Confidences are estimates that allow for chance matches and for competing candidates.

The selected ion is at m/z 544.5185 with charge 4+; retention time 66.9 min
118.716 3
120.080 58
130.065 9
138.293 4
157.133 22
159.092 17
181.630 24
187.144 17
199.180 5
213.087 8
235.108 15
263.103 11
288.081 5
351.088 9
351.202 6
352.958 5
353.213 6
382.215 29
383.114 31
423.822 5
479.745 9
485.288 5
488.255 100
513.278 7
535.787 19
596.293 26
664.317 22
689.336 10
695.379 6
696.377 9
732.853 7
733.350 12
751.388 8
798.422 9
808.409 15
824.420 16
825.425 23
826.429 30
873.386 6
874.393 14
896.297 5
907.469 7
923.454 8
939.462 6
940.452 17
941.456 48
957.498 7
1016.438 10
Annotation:
| m/z | ion |
|---|---|
| 382.215 | y6++ |
| 488.255 | y8++ |
| 596.293 | y10++ |
| 689.336 | y11++ |
| 732.853 | y12++ |
| 664.317 | y17+++ |
| 513.278 | b5 |
| 957.498 | y8-H2O |
| 479.745 | y8-NH3++ |
| 157.133 | a2 |
| 485.288 | a5 |
| 213.087 | DP internal |
| 120.080 | imm. F |
| 159.092 | imm. W |
| 733.350 | y12++ isotope |
Ranked matches:
1. AIGRDPTSWTDPDTFRPSR: good, 90%
Mods: none
Precursor mass error: -2.6 ppm
Backbone bonds with an ion: 7 of 18
Termini: one end was not made by the enzyme

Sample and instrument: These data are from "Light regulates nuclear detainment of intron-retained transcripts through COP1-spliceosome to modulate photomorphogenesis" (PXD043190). The sample was taken from Arabidopsis thaliana. The study asks how light and the E3 ligase COP1 control intron retention and nuclear detainment of intron-retained transcripts through the spliceosome during Arabidopsis seedling photomorphogenesis. For this proteomics part, tagged dominant cop1-6 suppressor proteins (DCS1–DCS6) were immunoprecipitated from overexpression lines, and co-purified proteins were identified to define the DCS interactomes and their links to the spliceosome. Sample details: genotype: DCS2 overexpression (YFP tag); treatment: immunoprecipitation bait DCS2 (YFP tag). The sample was digested using trypsin. Run on Orbitrap Fusion, fragmented with HCD.